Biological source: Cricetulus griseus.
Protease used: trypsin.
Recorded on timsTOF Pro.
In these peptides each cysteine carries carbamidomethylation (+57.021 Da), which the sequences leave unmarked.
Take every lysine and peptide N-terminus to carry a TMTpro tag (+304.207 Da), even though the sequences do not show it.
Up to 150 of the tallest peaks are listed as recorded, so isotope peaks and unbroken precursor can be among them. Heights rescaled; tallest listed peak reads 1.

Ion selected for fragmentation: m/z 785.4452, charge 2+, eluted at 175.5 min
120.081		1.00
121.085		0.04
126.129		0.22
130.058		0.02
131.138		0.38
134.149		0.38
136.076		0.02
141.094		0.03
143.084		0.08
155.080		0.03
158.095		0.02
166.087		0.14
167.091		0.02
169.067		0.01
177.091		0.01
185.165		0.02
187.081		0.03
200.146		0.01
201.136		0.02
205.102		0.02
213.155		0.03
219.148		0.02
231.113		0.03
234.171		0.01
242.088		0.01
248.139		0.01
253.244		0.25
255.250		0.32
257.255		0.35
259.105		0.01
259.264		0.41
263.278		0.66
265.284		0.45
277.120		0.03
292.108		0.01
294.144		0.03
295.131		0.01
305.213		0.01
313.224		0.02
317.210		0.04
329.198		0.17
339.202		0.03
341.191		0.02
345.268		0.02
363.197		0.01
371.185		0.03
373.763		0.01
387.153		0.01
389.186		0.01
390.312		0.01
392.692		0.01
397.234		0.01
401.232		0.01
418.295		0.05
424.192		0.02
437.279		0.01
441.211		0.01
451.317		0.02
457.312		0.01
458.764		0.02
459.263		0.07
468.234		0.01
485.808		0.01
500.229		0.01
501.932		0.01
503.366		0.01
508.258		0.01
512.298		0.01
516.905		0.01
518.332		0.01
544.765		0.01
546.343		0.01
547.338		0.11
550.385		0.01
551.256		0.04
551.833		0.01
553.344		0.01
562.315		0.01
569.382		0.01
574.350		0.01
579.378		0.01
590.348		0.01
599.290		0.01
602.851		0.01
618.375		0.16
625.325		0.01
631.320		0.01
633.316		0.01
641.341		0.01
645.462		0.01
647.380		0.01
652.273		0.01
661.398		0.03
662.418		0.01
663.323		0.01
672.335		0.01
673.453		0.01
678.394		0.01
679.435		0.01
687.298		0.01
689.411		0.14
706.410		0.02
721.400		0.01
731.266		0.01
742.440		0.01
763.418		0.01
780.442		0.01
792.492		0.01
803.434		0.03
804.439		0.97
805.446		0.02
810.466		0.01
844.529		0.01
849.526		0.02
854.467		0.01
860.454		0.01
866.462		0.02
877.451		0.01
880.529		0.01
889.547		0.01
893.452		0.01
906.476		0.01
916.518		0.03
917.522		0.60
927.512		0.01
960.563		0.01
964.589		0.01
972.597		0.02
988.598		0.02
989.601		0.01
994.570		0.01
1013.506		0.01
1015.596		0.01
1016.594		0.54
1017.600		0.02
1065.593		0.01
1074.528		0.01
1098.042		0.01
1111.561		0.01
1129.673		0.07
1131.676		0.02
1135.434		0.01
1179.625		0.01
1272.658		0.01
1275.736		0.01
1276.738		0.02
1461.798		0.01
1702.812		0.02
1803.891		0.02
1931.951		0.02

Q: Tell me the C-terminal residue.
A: The residue is phenylalanine (F).

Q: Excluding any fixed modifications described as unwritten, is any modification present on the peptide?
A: No modifications to list.

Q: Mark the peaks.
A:
| m/z | ion |
|---|---|
| 120.081 | immonium F |
| 121.085 | immonium F 13C |
| 126.129 | tag reporter |
| 131.138 | tag reporter |
| 134.149 | tag reporter |
| 166.087 | y1 |
| 167.091 | y1 13C |
| 277.120 | y2-NH3 |
| 294.144 | y2 |
| 305.213 | whole tag |
| 418.295 | b1 |
| 441.211 | y3 |
| 547.338 | b2 |
| 618.375 | b3 |
| 689.411 | b4 |
| 804.439 | b5 |
| 805.446 | b5 13C |
| 917.522 | b6 |
| 988.598 | a7 |
| 989.601 | a7 13C |
| 1016.594 | b7 |
| 1017.600 | b7 13C |
| 1129.673 | b8 |
| 1276.738 | b9 |

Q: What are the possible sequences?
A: LEAADLVIFQF (secure)

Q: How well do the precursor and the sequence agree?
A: From the calculated m/z, 785.4460, an error of -1.0 ppm follows.

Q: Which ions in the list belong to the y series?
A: y1, y2 and y3.

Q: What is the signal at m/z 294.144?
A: Peak at m/z 294.144, assigned y2: the last 2 residues (QF), charge 1+.

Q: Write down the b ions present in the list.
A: b1, b2, b3, b4, b5, b6, b7, b8 and b9.